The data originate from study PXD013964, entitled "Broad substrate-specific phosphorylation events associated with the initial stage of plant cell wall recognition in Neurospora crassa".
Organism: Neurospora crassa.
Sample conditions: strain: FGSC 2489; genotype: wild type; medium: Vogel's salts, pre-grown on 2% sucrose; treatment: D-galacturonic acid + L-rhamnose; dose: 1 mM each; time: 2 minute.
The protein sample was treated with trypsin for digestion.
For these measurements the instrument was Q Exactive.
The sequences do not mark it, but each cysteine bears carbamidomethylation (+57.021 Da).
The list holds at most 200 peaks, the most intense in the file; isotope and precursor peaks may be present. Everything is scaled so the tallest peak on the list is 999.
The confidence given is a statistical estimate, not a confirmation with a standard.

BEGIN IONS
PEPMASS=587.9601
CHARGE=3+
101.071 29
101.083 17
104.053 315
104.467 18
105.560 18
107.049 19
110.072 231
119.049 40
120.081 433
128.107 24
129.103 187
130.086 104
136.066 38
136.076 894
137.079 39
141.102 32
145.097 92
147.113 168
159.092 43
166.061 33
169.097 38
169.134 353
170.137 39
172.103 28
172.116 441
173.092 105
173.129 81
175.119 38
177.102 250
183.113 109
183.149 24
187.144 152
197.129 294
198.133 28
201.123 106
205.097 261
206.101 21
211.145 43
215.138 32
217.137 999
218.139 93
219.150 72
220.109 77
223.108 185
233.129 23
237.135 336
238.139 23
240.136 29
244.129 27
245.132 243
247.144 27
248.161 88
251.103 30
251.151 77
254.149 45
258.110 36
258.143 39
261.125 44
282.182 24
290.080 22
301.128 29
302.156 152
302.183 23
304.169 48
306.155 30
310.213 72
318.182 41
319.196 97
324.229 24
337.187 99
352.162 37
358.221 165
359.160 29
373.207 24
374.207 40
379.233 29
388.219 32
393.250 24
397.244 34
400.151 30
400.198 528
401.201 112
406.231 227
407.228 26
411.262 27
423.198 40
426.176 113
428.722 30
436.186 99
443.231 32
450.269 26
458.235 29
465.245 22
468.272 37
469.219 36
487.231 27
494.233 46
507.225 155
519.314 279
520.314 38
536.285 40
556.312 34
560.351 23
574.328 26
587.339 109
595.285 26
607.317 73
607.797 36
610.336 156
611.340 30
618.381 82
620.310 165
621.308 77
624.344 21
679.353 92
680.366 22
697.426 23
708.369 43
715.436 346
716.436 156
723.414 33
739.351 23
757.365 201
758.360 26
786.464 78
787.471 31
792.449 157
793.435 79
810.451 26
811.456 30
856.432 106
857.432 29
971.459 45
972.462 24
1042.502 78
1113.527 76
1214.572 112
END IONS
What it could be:
1. MLGFVTAADVHLACEK, probability 99%
Precursor error: -0.3 ppm | Share of listed intensity explained: 33% | Bonds covered: 12 of 15 | Taxon: Neurospora crassa | Measured neutral mass: 1760.858 Da | Stretches of unproven order: M1-L2, F4-V5, C14-E15
Ion assignments:
ion	m/z
y1	147.113
y3	436.186
y4	507.225
y5	620.310
y6	757.365
y7	856.432
y7++	428.722
y8	971.459
y9	1042.502
y10	1113.527
y11	1214.572
y11++	607.797
b2	245.132
b3	302.156
y1-H2O	129.103
y1-NH3	130.086
y2-H2O	258.143
y6-H2O	739.351
a2	217.137
internal TAA	244.129
internal AAD	258.110
internal LGF	318.182
internal DVH	352.162
internal ADVH	423.198
internal DVHL	465.245
Imm-M	104.053
Imm-H	110.072
Imm-F	120.081
a2 M+1	218.139
y5 M+1	621.308
y7 M+1	857.432
y8 M+1	972.462